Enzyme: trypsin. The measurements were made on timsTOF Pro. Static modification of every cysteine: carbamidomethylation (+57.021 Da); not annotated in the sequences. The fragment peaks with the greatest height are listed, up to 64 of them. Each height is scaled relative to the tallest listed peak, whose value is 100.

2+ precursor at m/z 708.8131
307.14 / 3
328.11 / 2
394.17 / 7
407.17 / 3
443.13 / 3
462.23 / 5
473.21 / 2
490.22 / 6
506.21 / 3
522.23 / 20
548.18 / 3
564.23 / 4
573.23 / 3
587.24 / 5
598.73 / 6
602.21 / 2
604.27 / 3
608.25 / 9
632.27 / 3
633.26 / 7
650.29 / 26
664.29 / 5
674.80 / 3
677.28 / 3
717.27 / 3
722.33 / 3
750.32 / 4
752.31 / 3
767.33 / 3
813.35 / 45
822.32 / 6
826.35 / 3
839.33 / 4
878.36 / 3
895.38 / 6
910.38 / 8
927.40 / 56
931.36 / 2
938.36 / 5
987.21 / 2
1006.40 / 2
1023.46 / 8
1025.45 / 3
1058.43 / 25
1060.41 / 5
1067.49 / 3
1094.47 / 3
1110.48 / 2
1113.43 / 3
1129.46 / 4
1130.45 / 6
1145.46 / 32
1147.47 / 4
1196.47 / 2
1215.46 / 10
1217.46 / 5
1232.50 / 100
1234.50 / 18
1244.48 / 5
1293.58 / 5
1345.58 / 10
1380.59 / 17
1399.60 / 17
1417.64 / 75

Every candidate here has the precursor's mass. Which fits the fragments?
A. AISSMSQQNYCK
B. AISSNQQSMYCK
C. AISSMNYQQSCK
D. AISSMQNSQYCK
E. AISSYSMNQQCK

AISSMNYQQSCK, choice C. b and y ions matched: 8 for A, 7 for B, 16 for C, 8 for D and 8 for E.

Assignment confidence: 0.99
Peak labels: 307.14: y2 | 394.17: y3 | 490.22: b5 | 522.23: y4 | 564.23: y9-H2O^2+ | 573.23: y9^2+ | 587.24: b6-NH3 | 604.27: b6 | 608.25: y10-NH3^2+ | 632.27: y5-H2O | 633.26: y5-NH3 | 650.29: y5 | 664.29: y11-H2O^2+ | 750.32: b7-NH3 | 767.33: b7 | 813.35: y6 | 878.36: b8-NH3 | 895.38: b8 | 910.38: y7-NH3 | 927.40: y7 | 1006.40: b9-NH3 | 1023.46: b9 | 1058.43: y8 | 1110.48: b10 | 1145.46: y9 | 1215.46: y10-NH3 | 1232.50: y10 | 1345.58: y11